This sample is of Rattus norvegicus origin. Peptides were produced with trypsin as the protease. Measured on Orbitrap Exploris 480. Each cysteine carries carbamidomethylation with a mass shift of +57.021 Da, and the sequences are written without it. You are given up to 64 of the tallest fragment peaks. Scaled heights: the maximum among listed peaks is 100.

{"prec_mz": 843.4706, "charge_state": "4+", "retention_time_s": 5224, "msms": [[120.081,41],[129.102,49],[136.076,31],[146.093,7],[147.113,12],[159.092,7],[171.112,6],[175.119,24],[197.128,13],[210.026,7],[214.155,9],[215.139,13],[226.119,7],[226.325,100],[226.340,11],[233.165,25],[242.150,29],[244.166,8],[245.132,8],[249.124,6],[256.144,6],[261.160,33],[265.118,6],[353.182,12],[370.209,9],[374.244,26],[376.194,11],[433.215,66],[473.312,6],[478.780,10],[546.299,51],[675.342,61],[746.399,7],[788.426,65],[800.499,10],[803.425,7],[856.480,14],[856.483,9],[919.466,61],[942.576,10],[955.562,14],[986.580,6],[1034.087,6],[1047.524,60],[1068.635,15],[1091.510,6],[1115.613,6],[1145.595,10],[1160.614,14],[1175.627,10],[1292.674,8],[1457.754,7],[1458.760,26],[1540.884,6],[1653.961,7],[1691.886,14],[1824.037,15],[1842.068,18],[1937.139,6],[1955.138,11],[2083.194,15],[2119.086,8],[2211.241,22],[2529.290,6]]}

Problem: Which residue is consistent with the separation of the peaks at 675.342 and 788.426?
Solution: The gap comes to 113.084. The residue that fits is leucine or isoleucine (L/I), residue mass 113.084.

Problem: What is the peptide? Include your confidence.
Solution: LFLVNNKINKIENISTLQQLQMLELGSNR
Match probability: 0.99
Other candidates: none in contention

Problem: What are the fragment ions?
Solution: 175.119 y1, 376.194 y3, 433.215 y4, 546.299 y5, 675.342 y6, 788.426 y7, 919.466 y8, 1047.524 y9, 1160.614 y10, 261.160 b2, 374.244 b3, 473.312 b4, 942.576 b8, 1540.884 b13, 1653.961 b14, 1955.138 b17, 2083.194 b18, 2211.241 b19, 1824.037 b16-H2O, 233.165 a2, 197.128 int(TL-H2O), 214.155 int(LQ-CO), 215.139 int(TL), 242.150 int(LQ), 245.132 int(ML), 370.209 int(LQQ), 120.081 immonium F
Apparently also in the isolation window: IGLIHGHQVIPWGDMASLALLQR (3+), giving 171.112 b2, 800.499 y7, 856.480 b8, 1068.635 b10, 1457.754 y13